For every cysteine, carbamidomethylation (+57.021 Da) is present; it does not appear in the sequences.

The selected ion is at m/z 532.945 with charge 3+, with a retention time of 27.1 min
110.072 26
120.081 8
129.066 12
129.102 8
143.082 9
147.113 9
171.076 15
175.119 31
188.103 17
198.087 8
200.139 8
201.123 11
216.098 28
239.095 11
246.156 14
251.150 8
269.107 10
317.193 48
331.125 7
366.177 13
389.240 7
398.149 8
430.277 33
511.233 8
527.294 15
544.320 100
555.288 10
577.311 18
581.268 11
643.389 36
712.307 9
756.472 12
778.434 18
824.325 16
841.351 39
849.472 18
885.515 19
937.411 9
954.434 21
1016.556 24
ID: TNDIHMEIVNLAAR - 0.99
Modifications: none | Calculated mass: 1595.8090 Da | Intensity explained: 82% | Bonds covered: 12 of 13 | Source protein: Rubredoxin-type Fe(Cys)4 protein (Cthe_0063, A3DBH5) | Protein positions: 50-63 | Species: Acetivibrio thermocellus | Order not fixed by the main ion series: T1-N2
Fragment ions: 544.32 y5, 317.19 y3, 841.35 b7, 643.39 y6, 430.28 y4, 175.12 y1, 216.10 b2, 110.07 immonium H, 1016.56 y9, 954.43 b8, 885.52 y8, 577.31 y10++, 188.10 a2, 824.33 b7-NH3, 527.29 y5-NH3, 246.16 y2, 366.18 internal DIH, 756.47 y7, 581.27 b5, 269.11 internal HM, 712.31 b6, 143.08 internal AA, 937.41 b8-NH3, 511.23 internal IHME, 398.15 internal HME, 251.15 internal IH, 198.09 b2-H2O, 331.13 b3

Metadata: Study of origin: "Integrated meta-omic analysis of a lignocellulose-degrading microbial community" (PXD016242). The sample: organism: SEM1b microbial consortium (Ruminiclostridium thermocellum, Coprothermobacter proteolyticus, Methanothermobacter thermautotrophicus and others); material: cells from culture; medium: spruce cellulose medium; time: 13 h. The sample was digested using trypsin. Instrument and fragmentation method: Q Exactive, HCD.